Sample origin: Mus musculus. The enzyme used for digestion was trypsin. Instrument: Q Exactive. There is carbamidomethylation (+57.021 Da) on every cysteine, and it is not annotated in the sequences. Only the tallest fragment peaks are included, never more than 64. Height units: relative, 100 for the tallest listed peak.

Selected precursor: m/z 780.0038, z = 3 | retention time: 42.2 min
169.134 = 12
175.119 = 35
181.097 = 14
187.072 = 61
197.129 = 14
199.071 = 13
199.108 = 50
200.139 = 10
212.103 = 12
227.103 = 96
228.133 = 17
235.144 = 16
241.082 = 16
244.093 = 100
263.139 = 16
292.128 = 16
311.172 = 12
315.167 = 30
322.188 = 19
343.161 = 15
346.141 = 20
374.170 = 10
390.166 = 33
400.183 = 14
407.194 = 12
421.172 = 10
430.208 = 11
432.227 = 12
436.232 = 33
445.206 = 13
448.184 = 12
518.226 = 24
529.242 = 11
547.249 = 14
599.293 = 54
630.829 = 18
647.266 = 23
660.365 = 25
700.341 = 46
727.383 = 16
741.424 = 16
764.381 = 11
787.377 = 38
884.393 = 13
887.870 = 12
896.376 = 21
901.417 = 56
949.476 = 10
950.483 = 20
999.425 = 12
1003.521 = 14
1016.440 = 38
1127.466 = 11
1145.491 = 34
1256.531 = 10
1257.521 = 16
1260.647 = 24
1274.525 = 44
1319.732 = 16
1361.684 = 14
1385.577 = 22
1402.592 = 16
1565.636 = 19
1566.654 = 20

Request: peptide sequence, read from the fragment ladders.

In neutral form, the 3+ precursor at m/z 780.0038 has a mass of 2336.990 Da.

Here is the y series, read from the C-terminus and starting from water plus a proton (19.018):
y1 175.119: +156.101 = R
y2 322.188: +147.069 = F
y3 436.232: +114.044 = N
y4 599.293: +163.061 = Y
y5 700.341: +101.048 = T
y6 787.377: +87.036 = S
y7 901.417: +114.040 = N
y8 1016.440: +115.023 = D
y9 1145.491: +129.051 = E
y10 1274.525: +129.034 = E
y11 1402.592: +128.067 = Q
y12 1565.636: +163.044 = Y
Intact peptide (MH+) less the final y ion: 772.36 = residues not identified by this step

b ions in order from the N-terminus, measured from a proton (1.007):
b? 187.072: +186.065 = a gap that may be W, or A + D, or E + G (this step gives no order)
b? 244.093: +57.021 = G
b? 343.161: +99.068 = V
b? 400.183: +57.022 = G
b? 547.249: +147.066 = F

Between the cleavages of b 547.249 and y 1565.636, by the precursor mass: 226.12 = residues not identified by this step

Reading, N- to C-terminus: <186.065>GVGF<226.12>YQEEDNSTYNFR (unresolved stretches are given as masses).

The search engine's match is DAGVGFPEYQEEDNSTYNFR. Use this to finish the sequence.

DA weighs 186.064, for the gap of 186.065.
PE weighs 226.095, for the gap of 226.12.
Its calculated mass is 2336.982 Da, and the precursor gives 2336.990.

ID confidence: very strong
Annotated peaks: y1 (175.119), b2 (187.072), int(PE-CO) (199.108), int(PE) (227.103), int(AGV) (228.133), b3 (244.093), int(YQ) (292.128), a4 (315.167), y2 (322.188), b4 (343.161), int(FPE) (374.170), int(PEY) (390.166), b5 (400.183), int(EYQ) (421.172), y3 (436.232), int(PEYQ) (518.226), b6-H2O (529.242), b6 (547.249), y4 (599.293), int(PEYQE) (647.266), y5 (700.341), y6 (787.377), y7-NH3 (884.393), y14-NH3++ (887.870), y14++ (896.376), y7 (901.417), y8-NH3 (999.425), y8 (1016.440), y9-H2O (1127.466), y9 (1145.491), y10-H2O (1256.531), y10-NH3 (1257.521), y10 (1274.525), y11-NH3 (1385.577), y11 (1402.592), y12 (1565.636)